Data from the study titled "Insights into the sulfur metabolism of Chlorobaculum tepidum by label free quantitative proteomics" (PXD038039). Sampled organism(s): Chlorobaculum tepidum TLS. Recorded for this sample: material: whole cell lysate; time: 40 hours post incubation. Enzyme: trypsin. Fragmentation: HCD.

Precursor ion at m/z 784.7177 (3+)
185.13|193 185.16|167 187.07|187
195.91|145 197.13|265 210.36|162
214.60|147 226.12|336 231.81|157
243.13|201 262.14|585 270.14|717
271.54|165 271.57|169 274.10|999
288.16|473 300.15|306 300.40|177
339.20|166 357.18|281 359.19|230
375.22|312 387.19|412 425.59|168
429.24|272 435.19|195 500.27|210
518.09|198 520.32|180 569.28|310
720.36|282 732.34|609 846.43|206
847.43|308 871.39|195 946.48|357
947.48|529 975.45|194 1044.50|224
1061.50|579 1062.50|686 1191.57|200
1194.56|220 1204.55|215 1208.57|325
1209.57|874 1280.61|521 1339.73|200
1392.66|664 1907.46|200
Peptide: SGELLMSNKPTDNANELYIDK
Estimated probability: 90%
Theoretical neutral mass: 2351.1315 Da | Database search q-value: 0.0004 | Source protein: Sodium:solute symporter family protein (CT1806, Q8KBI1) | Residues: 368-388 | Species: Chlorobaculum tepidum | Order not fixed by the main ion series: S1-E3, M6-K9, P10-T11, D12-Y18, D20-K21
Peak identities: y2 (262.14); y3 (375.22); y10 (1194.56); y12 (1392.66); b3 (274.10); b4 (387.19); b5 (500.27); y8-H2O (947.48); y9-NH3 (1062.50); a4 (359.19); int. GEL (300.15); int. NEL (357.18)